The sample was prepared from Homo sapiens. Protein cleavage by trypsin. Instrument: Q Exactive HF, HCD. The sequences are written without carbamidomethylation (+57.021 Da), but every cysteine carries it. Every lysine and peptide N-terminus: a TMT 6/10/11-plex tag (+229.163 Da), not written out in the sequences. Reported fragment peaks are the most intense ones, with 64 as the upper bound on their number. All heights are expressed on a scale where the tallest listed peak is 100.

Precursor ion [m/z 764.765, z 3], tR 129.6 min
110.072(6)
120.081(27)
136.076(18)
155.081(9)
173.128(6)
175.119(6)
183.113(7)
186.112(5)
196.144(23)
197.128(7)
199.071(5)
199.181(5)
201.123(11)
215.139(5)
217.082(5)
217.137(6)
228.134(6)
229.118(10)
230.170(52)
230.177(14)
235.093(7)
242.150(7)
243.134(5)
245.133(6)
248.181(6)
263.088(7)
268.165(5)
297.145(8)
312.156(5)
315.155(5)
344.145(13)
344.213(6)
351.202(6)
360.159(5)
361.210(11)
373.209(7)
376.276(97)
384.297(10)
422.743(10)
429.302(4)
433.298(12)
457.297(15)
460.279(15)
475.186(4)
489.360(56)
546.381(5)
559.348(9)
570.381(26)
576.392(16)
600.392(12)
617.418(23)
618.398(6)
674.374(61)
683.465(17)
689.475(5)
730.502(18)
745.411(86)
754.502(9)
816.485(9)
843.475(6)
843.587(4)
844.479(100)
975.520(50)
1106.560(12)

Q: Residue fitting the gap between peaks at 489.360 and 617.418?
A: The interval measures 128.058 and matches glutamine (Q), residue mass 128.059.

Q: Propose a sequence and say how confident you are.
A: MVVDAVMMLDDLLQLK
Confidence: very strong
Other possibilities: none found

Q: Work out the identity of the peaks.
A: y1 +K = 376.276, y2 +L = 489.360, y3 +Q = 617.418, y4 +L = 730.502, y5 +L = 843.587, b1 +M = 361.210, b2 +V = 460.279, b3 +V = 559.348, b4 +D = 674.374, b5 +A = 745.411, b6 +V = 844.479, b7 +M = 975.520, b8 +M = 1106.560, y3-NH3 = 600.392, a6 = 816.485, int(LD-CO) = 201.123, int(ML-CO) = 217.137, int(LD) = 229.118, int(MM-CO) = 235.093, int(LQ) = 242.150, int(ML) = 245.133, int(MM) = 263.088, int(LDD) = 344.145, int(MLD) = 360.159, int(MLDD) = 475.186, intact tag = 230.170

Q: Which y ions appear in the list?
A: y1, y2, y3, y4 and y5.